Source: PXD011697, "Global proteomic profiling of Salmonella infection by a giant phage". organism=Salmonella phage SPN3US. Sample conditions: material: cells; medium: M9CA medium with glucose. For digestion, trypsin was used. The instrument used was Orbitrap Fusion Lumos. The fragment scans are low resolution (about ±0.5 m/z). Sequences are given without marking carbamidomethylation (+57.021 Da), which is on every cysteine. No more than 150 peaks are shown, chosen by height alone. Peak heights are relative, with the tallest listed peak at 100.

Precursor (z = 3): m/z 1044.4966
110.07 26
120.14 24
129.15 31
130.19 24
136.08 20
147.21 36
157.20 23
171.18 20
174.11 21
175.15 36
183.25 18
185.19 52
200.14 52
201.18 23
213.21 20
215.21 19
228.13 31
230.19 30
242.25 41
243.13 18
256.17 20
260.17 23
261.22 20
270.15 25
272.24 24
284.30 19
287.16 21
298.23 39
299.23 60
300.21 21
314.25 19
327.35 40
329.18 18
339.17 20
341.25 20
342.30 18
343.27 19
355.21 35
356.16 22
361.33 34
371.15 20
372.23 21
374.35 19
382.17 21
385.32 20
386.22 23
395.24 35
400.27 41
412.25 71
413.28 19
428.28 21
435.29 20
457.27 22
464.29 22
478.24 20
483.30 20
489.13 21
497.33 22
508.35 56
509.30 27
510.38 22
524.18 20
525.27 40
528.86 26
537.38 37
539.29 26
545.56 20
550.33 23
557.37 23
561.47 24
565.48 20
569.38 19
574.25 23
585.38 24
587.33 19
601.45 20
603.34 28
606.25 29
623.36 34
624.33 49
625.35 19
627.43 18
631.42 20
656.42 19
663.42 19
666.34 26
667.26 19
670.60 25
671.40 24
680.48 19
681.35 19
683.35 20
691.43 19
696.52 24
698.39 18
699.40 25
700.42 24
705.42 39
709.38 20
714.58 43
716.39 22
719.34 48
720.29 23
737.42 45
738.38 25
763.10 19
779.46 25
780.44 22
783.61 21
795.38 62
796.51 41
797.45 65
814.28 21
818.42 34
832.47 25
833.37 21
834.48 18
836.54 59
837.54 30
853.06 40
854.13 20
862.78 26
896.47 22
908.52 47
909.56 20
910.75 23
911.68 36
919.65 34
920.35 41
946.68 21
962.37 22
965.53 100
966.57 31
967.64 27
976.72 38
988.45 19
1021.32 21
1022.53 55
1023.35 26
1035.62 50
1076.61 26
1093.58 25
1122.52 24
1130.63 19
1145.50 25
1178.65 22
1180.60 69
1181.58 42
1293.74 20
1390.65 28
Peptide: FDHHSIVGDNW[+31.9898]SPSLNLSQGLGDDFTLK, probability 90%
Modifications: dioxidation on W11 | Molecular formula: C138H203N37O47 | Monoisotopic mass: 3130.4632 Da | Mass error: +1.5 ppm | Explained intensity: 35% | Cleavages seen: 21 of 27 | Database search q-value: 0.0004
Interpreted peaks: H immonium at 110.07, F immonium at 120.14, y_1-H2O at 129.15, y_1 at 147.21, y_2-H2O at 242.25, y_2 at 260.17, y_3-H2O at 343.27, y_3 at 361.33, a_3 at 372.23, b_3-H2O at 382.17, b_3 at 400.27, y_4 at 508.35, b_4 at 537.38, b_5-H2O at 606.25, y_5 at 623.36, b_5 at 624.33, b_5 iso1 at 625.35, b_12++ at 714.58, b_6-H2O at 719.34, b_6-H2O iso1 at 720.29, b_6 at 737.42, y_6 at 738.38, b_13++ at 763.10, y_7 at 795.38, b_7-H2O at 818.42, b_7 at 836.54, b_7 iso1 at 837.54, y_16++ at 853.06, y_17++ at 896.47, y_8 at 908.52, y_8 iso1 at 909.56, b_16++ at 920.35, y_9 at 965.53, y_9 iso1 at 966.57, b_17++ at 976.72, y_10-NH3 at 1076.61, y_10 at 1093.58, b_10 at 1122.52, y_11 at 1180.60, y_11 iso1 at 1181.58, y_12 at 1293.74